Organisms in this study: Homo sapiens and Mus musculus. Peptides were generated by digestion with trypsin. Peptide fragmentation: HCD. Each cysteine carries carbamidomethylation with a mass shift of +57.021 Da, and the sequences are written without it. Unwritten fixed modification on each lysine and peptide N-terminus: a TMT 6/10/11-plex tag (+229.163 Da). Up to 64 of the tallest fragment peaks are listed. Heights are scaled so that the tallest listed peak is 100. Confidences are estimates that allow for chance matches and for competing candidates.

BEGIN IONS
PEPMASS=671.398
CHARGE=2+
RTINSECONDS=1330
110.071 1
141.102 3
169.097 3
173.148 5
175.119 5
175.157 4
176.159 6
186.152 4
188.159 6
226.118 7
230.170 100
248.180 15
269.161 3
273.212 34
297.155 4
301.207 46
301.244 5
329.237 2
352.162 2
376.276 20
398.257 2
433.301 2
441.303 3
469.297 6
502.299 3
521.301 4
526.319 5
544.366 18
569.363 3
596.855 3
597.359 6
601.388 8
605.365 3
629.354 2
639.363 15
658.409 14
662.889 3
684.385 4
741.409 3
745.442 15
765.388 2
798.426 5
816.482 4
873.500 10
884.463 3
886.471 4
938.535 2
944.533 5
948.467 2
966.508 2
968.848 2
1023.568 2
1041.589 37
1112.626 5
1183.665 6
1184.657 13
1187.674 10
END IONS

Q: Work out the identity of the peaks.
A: 376.276: y_1+, 544.366: y_3+, 601.388: y_4+, 658.409: y_5+, 745.442: y_6+, 816.482: y_7+, 873.500: y_8+, 944.533: y_9+, 1041.589: y_10+, 521.301: y_10++, 301.207: b_1+, 398.257: b_2+, 469.297: b_3+, 526.319: b_4+, 597.359: b_5+, 684.385: b_6+, 741.409: b_7+, 798.426: b_8+, 273.212: a_1+, 441.303: a_3+, 569.363: a_5+, 662.889: precursor-NH3++, 141.102: int. PA-CO, 169.097: int. PA, 226.118: int. PAG, 297.155: int. PAGA, 230.170: tag ion

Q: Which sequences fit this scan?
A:
1. APAGASGGPAK | 0.99

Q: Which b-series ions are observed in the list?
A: b1, b2, b3, b4, b5, b6, b7 and b8.